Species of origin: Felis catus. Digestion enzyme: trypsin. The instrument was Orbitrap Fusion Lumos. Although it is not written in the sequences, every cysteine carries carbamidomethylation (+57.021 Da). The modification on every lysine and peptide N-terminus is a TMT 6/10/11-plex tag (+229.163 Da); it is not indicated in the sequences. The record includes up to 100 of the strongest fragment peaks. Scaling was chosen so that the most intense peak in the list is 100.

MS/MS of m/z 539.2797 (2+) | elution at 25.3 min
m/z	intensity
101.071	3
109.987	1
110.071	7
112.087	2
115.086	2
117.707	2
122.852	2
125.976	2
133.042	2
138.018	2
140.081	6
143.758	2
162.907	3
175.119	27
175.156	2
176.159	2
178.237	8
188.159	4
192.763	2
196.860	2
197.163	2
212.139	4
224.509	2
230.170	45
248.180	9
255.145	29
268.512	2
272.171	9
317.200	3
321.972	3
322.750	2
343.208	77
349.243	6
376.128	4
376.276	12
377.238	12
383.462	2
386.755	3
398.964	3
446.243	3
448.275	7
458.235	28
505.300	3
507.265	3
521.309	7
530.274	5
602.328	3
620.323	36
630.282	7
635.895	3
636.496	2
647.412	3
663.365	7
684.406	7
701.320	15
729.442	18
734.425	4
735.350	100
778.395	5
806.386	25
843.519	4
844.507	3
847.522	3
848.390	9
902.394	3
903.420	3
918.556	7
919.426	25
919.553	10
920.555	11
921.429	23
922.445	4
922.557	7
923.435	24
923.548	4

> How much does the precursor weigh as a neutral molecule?
1076.545 Da [(m/z − 1.00728) × 2].

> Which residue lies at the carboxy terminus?
R, that is, arginine.

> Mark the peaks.
112.087 = imm. R-NH3; 175.119 = y1; 230.170 = intact tag; 255.145 = y2-NH3; 272.171 = y2; 349.243 = a1; 377.238 = b1; 458.235 = y4; 530.274 = precursor-H2O 2+; 620.323 = b4; 701.320 = y7; 778.395 = a6; 806.386 = b6

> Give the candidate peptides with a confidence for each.
FDGAEGPR [90%]

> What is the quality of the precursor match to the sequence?
Expected m/z 539.2800; deviation -0.5 ppm.